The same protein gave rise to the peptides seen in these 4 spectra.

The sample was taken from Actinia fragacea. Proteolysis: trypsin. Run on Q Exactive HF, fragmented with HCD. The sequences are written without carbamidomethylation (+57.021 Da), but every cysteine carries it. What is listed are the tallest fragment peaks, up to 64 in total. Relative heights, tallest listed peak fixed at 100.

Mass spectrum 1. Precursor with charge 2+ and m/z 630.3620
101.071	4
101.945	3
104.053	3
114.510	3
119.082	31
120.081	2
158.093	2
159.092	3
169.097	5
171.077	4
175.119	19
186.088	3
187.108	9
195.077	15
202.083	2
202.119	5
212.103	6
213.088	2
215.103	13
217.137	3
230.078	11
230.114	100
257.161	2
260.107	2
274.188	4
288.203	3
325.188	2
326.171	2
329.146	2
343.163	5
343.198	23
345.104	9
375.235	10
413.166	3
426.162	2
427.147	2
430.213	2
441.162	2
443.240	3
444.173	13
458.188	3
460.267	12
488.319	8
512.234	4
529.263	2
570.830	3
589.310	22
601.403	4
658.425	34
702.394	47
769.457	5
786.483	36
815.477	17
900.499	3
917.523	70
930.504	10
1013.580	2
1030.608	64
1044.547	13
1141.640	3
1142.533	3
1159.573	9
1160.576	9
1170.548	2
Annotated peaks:
ion	m/z
y1 +R	175.119
y2 +I	288.203
y3 +S	375.235
y4 +L	488.319
y5 +L	601.403
y6 +G	658.425
y7 +Q	786.483
y8 +M	917.523
y9 +I	1030.608
b2 +TQ	230.114
b3 +I	343.198
y1-17	158.093
y7-17	769.457
y8-17	900.499
y9-17	1013.580
y10-17	1141.640
y10-18^2	570.830
b2-18	212.103
b2-17	213.088
b3-18	325.188
b3-17	326.171
a2	202.119
int(QG)	186.088
int(MQ)	260.107
int(IMQG)	430.213
imm Q	101.071
imm M	104.053
Possible identities:
1. TQIMQGLLSIR, probability 99%

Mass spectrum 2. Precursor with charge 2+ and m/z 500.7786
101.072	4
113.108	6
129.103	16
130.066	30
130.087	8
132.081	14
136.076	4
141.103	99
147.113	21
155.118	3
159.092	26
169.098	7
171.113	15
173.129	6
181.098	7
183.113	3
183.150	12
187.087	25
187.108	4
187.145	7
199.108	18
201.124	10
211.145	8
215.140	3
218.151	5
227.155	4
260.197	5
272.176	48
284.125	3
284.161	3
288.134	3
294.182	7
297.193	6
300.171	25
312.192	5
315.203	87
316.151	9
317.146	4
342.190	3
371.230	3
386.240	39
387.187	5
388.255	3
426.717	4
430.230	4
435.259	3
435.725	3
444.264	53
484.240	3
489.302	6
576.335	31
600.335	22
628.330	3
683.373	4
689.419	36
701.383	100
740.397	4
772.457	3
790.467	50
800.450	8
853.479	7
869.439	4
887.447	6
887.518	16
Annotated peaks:
ion	m/z
y1 +K	147.113
y2 +A	218.151
y3 +P	315.203
y4 +A	386.240
y6 +VD	600.335
y7 +T	701.383
b2 +LW	300.171
y1-18	129.103
y1-17	130.087
y2-17	201.124
y3-18	297.193
y5-17	484.240
y7-18	683.373
y7-18^2	342.190
y8-17^2	435.725
a2	272.176
int(AP-28)	141.103
int(AP)	169.098
int(DAP)	284.125
int(WT)	288.134
int(TVD)	316.151
int(TVDA)	387.187
imm W	159.092
Possible identities:
1. LWTVDAPAK, probability 99%
Looks chimeric with: IPTISTQLK, charge 2, m/z 500.81; its peaks: b2 211.145, y2 260.197, b3 312.192, y3 388.255, y4 489.302, y5 576.335, y6 689.419, y7 790.467, y8 887.518

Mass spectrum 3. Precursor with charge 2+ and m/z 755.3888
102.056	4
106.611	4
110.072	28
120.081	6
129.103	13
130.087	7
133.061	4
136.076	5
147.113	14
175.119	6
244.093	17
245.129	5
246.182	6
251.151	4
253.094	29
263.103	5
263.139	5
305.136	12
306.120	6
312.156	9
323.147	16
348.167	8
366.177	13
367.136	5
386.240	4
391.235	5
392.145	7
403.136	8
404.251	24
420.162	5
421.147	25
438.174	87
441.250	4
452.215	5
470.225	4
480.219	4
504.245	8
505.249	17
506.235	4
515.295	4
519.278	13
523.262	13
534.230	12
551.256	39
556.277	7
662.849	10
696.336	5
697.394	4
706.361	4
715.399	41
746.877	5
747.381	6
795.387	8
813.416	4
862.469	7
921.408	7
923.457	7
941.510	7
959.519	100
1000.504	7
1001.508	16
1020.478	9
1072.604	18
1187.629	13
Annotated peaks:
ion	m/z
y1 +K	147.113
y2 +V	246.182
y4 +GT	404.251
y5 +D	519.278
y7 +PV	715.399
y8 +F	862.469
y9 +P	959.519
y10 +I	1072.604
y11 +D	1187.629
y12^2 +H	662.849
b3 +ANH	323.147
b4 +D	438.174
b5 +I	551.256
y1-18	129.103
y1-17	130.087
y4-18	386.240
y7-18	697.394
y9-18	941.510
b3-18	305.136
b3-17	306.120
b4-18	420.162
b4-17	421.147
b5-17	534.230
a5	523.262
prec-17^2	746.877
int(PF)	245.129
int(HD)	253.094
int(PVD)	312.156
int(HDI)	366.177
int(NHD)	367.136
int(PFPV)	441.250
int(PVDGT)	470.225
int(NHDI)	480.219
int(PFPVD)	556.277
imm H	110.072
imm F	120.081
prec-17^2+i	747.381
Possible identities:
1. ANHDIPFPVDGTVK, probability 99%

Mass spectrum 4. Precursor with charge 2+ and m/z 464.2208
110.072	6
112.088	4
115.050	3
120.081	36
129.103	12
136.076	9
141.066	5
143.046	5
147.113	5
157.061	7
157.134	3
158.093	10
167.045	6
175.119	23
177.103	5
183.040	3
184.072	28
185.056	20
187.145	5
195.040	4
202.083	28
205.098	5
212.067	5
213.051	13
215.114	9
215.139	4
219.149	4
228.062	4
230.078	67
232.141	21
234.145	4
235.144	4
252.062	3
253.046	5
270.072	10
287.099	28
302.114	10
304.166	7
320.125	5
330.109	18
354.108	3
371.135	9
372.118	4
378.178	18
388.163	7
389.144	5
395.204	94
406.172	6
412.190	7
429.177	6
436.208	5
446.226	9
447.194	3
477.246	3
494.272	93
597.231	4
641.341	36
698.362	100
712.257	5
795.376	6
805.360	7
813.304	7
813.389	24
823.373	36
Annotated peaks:
ion	m/z
y1 +R	175.119
y2 +G	232.141
y3 +Y	395.204
y4 +V	494.272
y5 +F	641.341
y6 +G	698.362
y7 +D	813.389
b2 +ND	230.078
b3 +G	287.099
y1-17	158.093
y2-17	215.114
y3-17	378.178
y4-17	477.246
y7-18	795.376
b2-18	212.067
b2-17	213.051
b3-17	270.072
a2	202.083
int(GF-28)	177.103
int(GF)	205.098
int(GFV)	304.166
int(DGF)	320.125
imm R-17	112.088
imm F	120.081
imm Y	136.076
Possible identities:
1. NDGFVYGR, probability 99%

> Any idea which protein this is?
Hemicentin-1-like (LOC116297261, A0A6P8I0R0, Actinia tenebrosa).

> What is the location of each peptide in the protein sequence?
NDGFVYGR (519-526), ANHDIPFPVDGTVK (775-788), LWTVDAPAK (824-832), TQIMQGLLSIR (965-975).

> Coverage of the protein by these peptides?
A total of 42 of 1064 residues (4%).